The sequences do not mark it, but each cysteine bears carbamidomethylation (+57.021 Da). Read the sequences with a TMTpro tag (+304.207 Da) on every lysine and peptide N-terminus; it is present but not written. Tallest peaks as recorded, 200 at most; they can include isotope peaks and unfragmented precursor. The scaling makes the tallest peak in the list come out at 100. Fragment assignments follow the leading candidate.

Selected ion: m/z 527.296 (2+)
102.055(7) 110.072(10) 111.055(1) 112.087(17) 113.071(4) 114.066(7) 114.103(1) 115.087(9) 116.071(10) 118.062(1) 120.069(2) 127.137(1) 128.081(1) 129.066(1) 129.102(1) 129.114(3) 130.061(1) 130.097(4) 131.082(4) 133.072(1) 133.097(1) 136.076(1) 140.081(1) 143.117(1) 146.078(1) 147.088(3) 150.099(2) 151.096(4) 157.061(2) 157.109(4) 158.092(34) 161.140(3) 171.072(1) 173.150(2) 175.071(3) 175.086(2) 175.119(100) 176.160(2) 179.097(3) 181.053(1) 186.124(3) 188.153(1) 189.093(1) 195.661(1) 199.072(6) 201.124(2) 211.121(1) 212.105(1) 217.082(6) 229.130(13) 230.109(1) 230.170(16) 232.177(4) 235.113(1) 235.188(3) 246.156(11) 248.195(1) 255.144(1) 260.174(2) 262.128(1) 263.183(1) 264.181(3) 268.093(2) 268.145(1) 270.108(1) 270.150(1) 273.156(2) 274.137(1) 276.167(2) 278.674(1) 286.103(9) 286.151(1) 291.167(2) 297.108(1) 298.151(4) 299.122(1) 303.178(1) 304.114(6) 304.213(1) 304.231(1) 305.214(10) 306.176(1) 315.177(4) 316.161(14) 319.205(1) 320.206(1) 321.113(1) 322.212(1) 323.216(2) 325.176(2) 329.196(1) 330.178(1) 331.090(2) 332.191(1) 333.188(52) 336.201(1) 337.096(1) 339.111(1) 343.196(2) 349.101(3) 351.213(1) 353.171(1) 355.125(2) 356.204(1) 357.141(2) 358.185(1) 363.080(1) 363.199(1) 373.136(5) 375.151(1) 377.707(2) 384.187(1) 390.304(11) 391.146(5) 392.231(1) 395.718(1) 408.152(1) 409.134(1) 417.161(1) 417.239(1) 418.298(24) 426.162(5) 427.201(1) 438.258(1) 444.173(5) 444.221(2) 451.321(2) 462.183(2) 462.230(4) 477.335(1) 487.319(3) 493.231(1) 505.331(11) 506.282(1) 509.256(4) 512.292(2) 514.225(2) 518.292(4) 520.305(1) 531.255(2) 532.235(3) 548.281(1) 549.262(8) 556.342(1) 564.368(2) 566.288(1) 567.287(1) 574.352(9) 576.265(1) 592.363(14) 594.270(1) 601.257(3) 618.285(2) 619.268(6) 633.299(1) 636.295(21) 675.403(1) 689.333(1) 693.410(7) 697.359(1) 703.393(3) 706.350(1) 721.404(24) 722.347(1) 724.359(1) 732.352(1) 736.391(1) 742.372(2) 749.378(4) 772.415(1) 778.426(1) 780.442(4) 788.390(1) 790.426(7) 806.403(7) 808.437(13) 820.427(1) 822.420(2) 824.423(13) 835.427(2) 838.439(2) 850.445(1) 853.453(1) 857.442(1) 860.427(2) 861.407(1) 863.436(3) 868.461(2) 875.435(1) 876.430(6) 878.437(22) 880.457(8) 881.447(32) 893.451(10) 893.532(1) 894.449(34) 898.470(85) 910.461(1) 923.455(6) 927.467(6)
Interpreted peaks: 175.119 y1 | 246.156 y2 | 333.188 y3 | 462.230 y4 | 549.262 y5 | 636.295 y6 | 418.298 b1 | 505.331 b2 | 592.363 b3 | 721.404 b4 | 808.437 b5 | 157.109 y1-H2O | 158.092 y1-NH3 | 229.130 y2-NH3 | 315.177 y3-H2O | 316.161 y3-NH3 | 444.221 y4-H2O | 531.255 y5-H2O | 532.235 y5-NH3 | 618.285 y6-H2O | 619.268 y6-NH3 | 487.319 b2-H2O | 574.352 b3-H2O | 703.393 b4-H2O | 790.426 b5-H2O | 390.304 a1 | 477.335 a2 | 564.368 a3 | 693.410 a4 | 780.442 a5 | 518.292 prec-H2O(2+) | 157.061 int SS-H2O | 175.071 int SS | 199.072 int SE-H2O | 217.082 int SE | 286.103 int SSE-H2O | 304.114 int SSE | 375.151 int SESA | 391.146 int SSES | 102.055 imm. E | 112.087 imm. R-NH3 | 129.114 imm. R | 305.214 whole tag | 127.137 tag reporter
Peptide call: ISSESAR (50%); or LSSESAR (50%)

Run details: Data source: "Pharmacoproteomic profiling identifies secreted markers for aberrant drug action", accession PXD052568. Sampled organism(s): Homo sapiens. The sample: strain: HepaRG. The digestion used trypsin.